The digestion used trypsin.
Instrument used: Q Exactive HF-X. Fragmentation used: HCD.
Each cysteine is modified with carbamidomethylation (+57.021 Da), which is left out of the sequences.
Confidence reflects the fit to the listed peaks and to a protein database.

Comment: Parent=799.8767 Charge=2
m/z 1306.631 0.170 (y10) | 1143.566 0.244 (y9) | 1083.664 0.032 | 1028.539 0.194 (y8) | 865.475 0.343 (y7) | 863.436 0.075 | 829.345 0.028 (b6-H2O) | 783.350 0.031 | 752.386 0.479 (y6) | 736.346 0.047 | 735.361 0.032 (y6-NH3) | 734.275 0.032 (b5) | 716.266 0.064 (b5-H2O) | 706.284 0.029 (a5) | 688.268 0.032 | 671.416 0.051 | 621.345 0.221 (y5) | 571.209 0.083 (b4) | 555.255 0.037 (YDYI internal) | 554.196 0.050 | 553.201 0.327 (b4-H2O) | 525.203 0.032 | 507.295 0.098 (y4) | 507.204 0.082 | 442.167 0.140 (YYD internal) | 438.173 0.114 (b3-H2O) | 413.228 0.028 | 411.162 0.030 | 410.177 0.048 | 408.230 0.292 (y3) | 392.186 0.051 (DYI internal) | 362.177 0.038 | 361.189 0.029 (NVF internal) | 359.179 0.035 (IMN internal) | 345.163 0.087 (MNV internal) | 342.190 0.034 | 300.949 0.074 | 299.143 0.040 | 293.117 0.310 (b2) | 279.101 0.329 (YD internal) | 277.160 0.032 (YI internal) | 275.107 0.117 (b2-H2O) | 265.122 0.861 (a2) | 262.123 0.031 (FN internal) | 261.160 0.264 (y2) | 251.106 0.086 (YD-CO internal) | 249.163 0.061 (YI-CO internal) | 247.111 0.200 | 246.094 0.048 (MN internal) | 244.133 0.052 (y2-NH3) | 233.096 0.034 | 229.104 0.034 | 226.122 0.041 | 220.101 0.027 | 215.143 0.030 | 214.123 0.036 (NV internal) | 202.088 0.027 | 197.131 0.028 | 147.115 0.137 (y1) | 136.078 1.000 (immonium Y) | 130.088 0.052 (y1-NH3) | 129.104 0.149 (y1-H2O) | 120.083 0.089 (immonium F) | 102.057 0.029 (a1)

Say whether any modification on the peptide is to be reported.
Nope.

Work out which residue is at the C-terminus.
Lysine, written K.

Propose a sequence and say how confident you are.
EYYDYIMNVFNK
Reliability: very high
Could also be: none close

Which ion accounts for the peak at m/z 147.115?
The annotation at m/z 147.115 is y1, which stands for the last residue (K), charge 1+.

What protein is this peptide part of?
DUF853 domain-containing protein (CNY62_00580, A0A291BUX7, Brochothrix thermosphacta), residues 7 to 18; number of other genes with the same peptide: 1.

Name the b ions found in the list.
b2, b4 and b5.

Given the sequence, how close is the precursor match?
The m/z should be 799.8634 in theory, so the error is +16.6 ppm.